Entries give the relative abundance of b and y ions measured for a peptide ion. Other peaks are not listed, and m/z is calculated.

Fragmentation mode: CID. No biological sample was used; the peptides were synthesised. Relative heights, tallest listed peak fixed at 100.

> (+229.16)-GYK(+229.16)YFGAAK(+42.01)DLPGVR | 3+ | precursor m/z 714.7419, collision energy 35
404.2601	2	b3++
428.2616	5	y4
485.7917	3	b4++
541.3456	37	y5
559.3259	4	b5++
587.8367	4	b6++
623.3552	8	b7++
656.3726	2	y6
658.8738	6	b8++
743.9266	5	b9++
801.4401	100	b10++
826.4781	2	y7
857.9821	12	b11++
897.5153	2	y8
928.5170	1	y14++
935.0192	3	b13++
968.5524	1	y9
970.5762	2	b4
984.5534	3	b14++
1025.5739	4	y10
1172.6422	1	y11

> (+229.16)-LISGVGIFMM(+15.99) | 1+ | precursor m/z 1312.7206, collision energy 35
444.1621	2	y3
456.3383	9	b2
543.3704	13	b3
600.3918	15	b4
614.2676	1	y5
699.4603	44	b5
713.3361	2	y6
756.4817	44	b6
770.3575	2	y7
857.3896	6	y8
869.5658	85	b7
970.4736	7	y9
1016.6342	81	b8
1147.6747	100	b9

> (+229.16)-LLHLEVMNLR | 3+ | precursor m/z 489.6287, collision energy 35
175.1190	3	y1
288.2030	3	y2
297.2023	77	b3++
316.6811	1	y5++
343.2543	11	b1
353.7443	30	b4++
402.2459	14	y3
418.2656	89	b5++
437.7444	12	y7++
456.3383	71	b2
467.7998	28	b6++
506.2738	4	y8++
533.2864	54	y4
590.3415	11	b8++
593.3973	100	b3
632.3549	91	y5
646.8835	7	b9++
706.4813	3	b4
761.3975	78	y6
835.5239	2	b5
874.4815	22	y7

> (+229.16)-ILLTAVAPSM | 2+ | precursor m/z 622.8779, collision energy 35
237.0903	4	y2
334.1431	58	y3
343.2543	1	b1
405.1802	33	y4
456.3383	7	b2
504.2487	2	y5
569.4224	3	b3
575.2858	1	y6
670.4701	1	b4
676.3334	1	y7
741.5072	4	b5
840.5756	48	b6
911.6127	100	b7

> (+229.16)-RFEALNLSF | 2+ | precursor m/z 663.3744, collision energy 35
253.1183	9	y2
366.2024	1	y3
367.2133	3	b4++
386.2713	4	b1
423.7554	7	b5++
480.2453	4	y4
480.7769	100	b6++
533.3397	4	b2
537.3189	83	b7++
580.8349	100	b8++
733.4194	5	b4
846.5035	14	b5
960.5464	26	b6
1073.6305	17	b7
1160.6625	4	b8

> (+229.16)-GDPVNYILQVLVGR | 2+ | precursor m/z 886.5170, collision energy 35
287.1917	3	b1
331.2088	2	y3
402.2186	62	b2
444.2929	3	y4
543.3613	4	y5
587.8508	2	y10++
598.3398	4	b4
637.3850	2	y11++
671.4199	4	y6
685.9114	1	y12++
712.3827	9	b5
784.5040	8	y7
875.4460	9	b6
897.5880	5	y8
988.5301	11	b7
1060.6514	6	y9
1101.6141	5	b8
1174.6942	7	y10
1229.6727	6	b9
1273.7627	2	y11
1328.7412	4	b10
1370.8154	100	y12
1441.8252	4	b11
1485.8424	2	y13
1540.8937	2	b12
1597.9152	4	b13

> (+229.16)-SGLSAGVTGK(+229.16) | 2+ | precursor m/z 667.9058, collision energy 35
317.2022	18	b1
374.2237	30	b2
376.2757	23	y1
424.7556	1	y7++
433.2972	50	y2
487.3078	70	b3
534.3448	100	y3
574.3398	57	b4
633.4133	24	y4
645.3769	86	b5
690.4348	88	y5
702.3984	47	b6
761.4719	54	y6
801.4668	73	b7
848.5039	100	y7
902.5145	34	b8
959.5359	10	b9
961.5880	13	y8
1018.6094	31	y9

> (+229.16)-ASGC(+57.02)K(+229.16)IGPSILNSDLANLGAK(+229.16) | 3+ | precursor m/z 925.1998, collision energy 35
301.2073	5	b1
376.2757	24	y1
388.2393	4	b2
445.2608	2	b3
447.3128	12	y2
481.7783	14	b5++
504.3343	69	y3
538.3204	27	b6++
566.8311	23	b7++
605.2914	4	b4
615.3575	3	b8++
616.3458	2	y10++
617.4184	33	y4
658.8735	38	b9++
715.4155	47	b10++
731.4613	55	y5
771.9575	73	b11++
772.9459	13	y13++
802.4984	51	y6
821.4723	4	y14++
828.9790	74	b12++
849.9830	6	y15++
872.4950	33	b13++
906.5250	3	y16++
915.5825	45	y7
930.0085	80	b14++
962.5494	12	b5
986.5505	79	b15++
1022.0691	88	b16++
1030.6094	20	y8
1075.6334	28	b6
1079.0906	100	b17++
1085.1541	5	y17++
1117.6415	24	y9
1132.6549	15	b7
1135.6326	83	b18++
1164.1433	26	b19++
1165.1693	11	y18++
1193.6801	5	y19++
1199.6619	25	b20++
1229.7076	3	b8
1231.6843	35	y10
1237.1960	17	y20++
1316.7396	3	b9
1344.7684	17	y11
1429.8237	6	b10
1457.8525	4	y12
1542.9078	5	b11
1544.8845	2	y13
1641.9373	4	y14
1656.9507	2	b12
1698.9587	9	y15
1743.9828	1	b13
1812.0428	2	y16
1859.0098	1	b14

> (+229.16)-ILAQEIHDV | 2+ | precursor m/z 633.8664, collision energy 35
343.2543	2	b1
370.1721	19	y3
370.6823	4	y6++
456.3383	2	b2
483.2562	8	y4
517.8134	55	b7++
527.3754	5	b3
575.3269	100	b8++
612.2988	4	y5
655.4340	4	b4
784.4766	32	b5
897.5607	55	b6
924.4785	2	y8

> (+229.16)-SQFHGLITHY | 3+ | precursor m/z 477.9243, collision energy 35
182.0812	25	y1
317.2022	3	b1
319.1401	19	y2
352.1923	13	y6++
365.1977	71	b4++
393.7084	78	b5++
420.1878	16	y3
420.7218	36	y7++
445.2608	12	b2
450.2505	100	b6++
494.2560	6	y8++
506.7925	46	b7++
533.2719	20	y4
557.3163	70	b8++
592.3292	54	b3
625.8458	57	b9++
646.3559	14	y5
703.3774	61	y6
729.3881	3	b4
840.4363	3	y7
1012.5778	3	b7
1113.6254	1	b8

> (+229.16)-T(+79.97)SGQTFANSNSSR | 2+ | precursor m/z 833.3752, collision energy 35
411.1842	2	b1
550.2579	1	y5
664.3009	1	y6
683.2963	2	b4
735.3380	2	y7
784.3440	100	b5
882.4064	2	y8
983.4541	3	y9
1002.4495	1	b7
1168.5342	2	y11
1255.5662	6	y12

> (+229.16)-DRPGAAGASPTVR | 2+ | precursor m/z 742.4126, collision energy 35
274.1874	1	y2
344.1928	1	y7++
345.1971	9	b1
472.2878	4	y4
501.2982	12	b2
506.7723	3	b9++
555.2987	3	b10++
559.3198	2	y5
570.3176	100	y12++
598.3510	1	b3
605.8225	12	b11++
630.3569	1	y6
655.3725	11	b4
687.3784	3	y7
726.4096	2	b5
758.4155	2	y8
797.4467	1	b6
829.4526	2	y9
854.4682	1	b7
886.4741	3	y10
925.5053	2	b8
983.5269	47	y11
1012.5374	6	b9
1139.6279	3	y12
1210.6378	3	b11
1309.7062	11	b12